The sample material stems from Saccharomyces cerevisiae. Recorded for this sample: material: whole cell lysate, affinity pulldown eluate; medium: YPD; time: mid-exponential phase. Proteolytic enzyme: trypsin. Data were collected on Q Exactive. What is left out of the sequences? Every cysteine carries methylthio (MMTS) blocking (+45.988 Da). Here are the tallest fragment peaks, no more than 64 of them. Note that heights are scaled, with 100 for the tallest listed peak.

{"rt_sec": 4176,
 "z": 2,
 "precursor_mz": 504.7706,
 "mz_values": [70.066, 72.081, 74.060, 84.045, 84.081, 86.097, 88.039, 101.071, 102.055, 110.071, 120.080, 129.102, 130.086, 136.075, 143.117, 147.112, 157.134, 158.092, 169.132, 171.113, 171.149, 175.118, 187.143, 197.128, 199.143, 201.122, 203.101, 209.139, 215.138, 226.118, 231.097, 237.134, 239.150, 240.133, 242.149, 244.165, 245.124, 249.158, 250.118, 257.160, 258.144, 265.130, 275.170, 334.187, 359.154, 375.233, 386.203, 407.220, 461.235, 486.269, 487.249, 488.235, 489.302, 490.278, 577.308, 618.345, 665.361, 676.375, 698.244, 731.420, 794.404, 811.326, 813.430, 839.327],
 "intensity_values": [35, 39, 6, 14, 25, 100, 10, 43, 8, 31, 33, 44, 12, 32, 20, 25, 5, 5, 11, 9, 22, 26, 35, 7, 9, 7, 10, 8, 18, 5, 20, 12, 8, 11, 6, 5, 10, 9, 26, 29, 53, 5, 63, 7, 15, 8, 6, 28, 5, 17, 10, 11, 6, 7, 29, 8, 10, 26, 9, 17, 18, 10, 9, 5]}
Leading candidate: NYLELQTK (confidence 75%) or NYLELTQK (confidence 15%)
Precursor neutral mass: 1007.527 Da
Peak identities (first sequence):
mz,ion
147.112,y1+
489.302,y4+
618.345,y5+
731.420,y6+
129.102,y1-H2O+
130.086,y1-NH3+
250.118,a2+
74.060,immonium T
84.045,immonium E-H2O
84.081,immonium K-NH3
86.097,immonium L/I
101.071,immonium Q
102.055,immonium E
136.075,immonium Y